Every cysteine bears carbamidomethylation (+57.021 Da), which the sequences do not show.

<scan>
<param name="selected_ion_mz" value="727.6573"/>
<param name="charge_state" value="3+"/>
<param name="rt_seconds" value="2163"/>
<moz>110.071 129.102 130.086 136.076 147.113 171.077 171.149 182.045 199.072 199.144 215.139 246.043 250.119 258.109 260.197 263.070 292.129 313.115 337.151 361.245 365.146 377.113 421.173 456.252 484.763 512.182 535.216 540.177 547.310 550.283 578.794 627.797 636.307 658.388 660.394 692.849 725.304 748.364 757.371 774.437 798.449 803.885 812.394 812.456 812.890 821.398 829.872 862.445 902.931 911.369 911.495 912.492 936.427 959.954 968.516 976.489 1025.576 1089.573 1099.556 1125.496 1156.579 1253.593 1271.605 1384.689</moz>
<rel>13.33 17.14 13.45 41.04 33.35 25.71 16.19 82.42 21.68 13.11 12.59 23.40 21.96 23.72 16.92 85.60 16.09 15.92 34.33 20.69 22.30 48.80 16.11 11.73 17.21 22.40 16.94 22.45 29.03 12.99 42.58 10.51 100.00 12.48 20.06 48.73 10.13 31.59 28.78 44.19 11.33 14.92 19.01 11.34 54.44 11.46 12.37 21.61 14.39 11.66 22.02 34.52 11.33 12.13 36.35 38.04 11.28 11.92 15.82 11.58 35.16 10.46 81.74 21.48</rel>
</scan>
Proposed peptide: DM[+15.9949]NYQEIN[+0.9840]GMGHNLGETLK
Confidence: 99%
Competing matches: nothing close
Residues whose order the peaks leave open: D1-M2, G15-E16
Labelled peaks: 147.11 y1 +K, 260.20 y2 +L, 361.25 y3 +T, 547.31 y5 +GE, 660.39 y6 +L, 774.44 y7 +N, 911.50 y8 +H, 456.25 y8^2, 968.52 y9 +G, 484.76 y9^2, 1099.56 y10 +M, 550.28 y10^2, 1156.58 y11 +G, 578.79 y11^2, 1271.61 y12 +N[+0.9840], 636.31 y12^2, 1384.69 y13 +I, 692.85 y13^2, 757.37 y14^2 +E, 821.40 y15^2 +Q, 902.93 y16^2 +Y, 959.95 y17^2 +N, 263.07 b2 +DM[+15.9949], 377.11 b3 +N, 540.18 b4 +Y, 129.10 y1-18, 130.09 y1-17, 1253.59 y12-18, 627.80 y12-17^2, 748.36 y14-18^2, 812.39 y15-18^2, 812.89 y15-17^2, 199.07 b2-64, 313.12 b3-64, 512.18 a4, 215.14 int TL, 258.11 int QE, 292.13 int YQ, 421.17 int YQE, 535.22 int NYQE, 110.07 H immonium, 136.08 Y immonium

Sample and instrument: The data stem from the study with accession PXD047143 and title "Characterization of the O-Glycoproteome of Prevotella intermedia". The sample under study is from Prevotella intermedia ATCC 25611 = DSM 20706. Digest: trypsin. Acquisition instrument: Orbitrap Fusion Lumos.